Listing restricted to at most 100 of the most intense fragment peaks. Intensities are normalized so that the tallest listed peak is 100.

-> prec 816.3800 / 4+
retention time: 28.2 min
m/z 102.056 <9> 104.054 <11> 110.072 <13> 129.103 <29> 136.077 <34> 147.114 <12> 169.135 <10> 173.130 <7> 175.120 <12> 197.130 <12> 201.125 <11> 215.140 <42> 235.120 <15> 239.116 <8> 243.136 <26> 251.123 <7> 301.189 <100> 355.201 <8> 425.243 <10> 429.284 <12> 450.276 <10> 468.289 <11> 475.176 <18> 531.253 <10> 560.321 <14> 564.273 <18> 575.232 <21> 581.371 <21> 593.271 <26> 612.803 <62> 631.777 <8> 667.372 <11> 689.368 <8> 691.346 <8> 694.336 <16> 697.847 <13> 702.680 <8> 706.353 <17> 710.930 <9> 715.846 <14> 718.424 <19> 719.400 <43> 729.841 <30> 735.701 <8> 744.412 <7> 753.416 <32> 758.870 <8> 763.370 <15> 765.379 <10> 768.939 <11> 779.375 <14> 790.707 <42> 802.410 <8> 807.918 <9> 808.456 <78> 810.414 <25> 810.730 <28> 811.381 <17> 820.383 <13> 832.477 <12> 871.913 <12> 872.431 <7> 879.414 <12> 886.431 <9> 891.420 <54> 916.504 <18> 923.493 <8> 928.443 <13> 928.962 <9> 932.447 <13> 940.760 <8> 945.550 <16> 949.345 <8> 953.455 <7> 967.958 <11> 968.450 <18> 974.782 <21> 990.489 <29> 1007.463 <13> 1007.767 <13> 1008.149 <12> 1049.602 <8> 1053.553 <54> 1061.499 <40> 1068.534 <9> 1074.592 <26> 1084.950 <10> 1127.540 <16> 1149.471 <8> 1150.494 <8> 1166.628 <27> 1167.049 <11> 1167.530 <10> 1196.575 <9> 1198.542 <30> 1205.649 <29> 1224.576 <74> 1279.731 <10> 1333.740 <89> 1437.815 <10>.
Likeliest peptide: ELVTWTHPANDEDTQMM[Oxidation]AEDNLRMSLAK
How sure: tentative, 40%
Alternatives: ELVTWTHPANDEDTQMMAEDNLRM[Oxidation]SLAK (doubtful, 20%)
Precursor neutral mass: 3261.491 Da
Ion assignments for the first candidate:
  147.114 y1 +K
  697.847 y12^2
  763.370 y13^2 +M
  1198.542 y21^2
  940.760 y24^3 +WTH
  1007.463 y26^3 +VT
  243.136 b2 +EL
  129.103 y1-H2O
  201.125 y2-NH3
  425.243 b4-H2O
  102.056 a1
  215.140 a2
  104.054 imm M
  110.072 imm H

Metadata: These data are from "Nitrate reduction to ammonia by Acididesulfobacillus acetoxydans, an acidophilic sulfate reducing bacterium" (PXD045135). Sample species: Acididesulfobacillus acetoxydans. Experimental condition: strain: DSM 29876; material: cells; medium: anoxic basal medium with glycerol and yeast extract; time: mid-exponential phase; treatment: sulfate as electron acceptor (20 mM sulfate). Protease: trypsin. The spectra come from Orbitrap Exploris 480, and fragmentation was by HCD.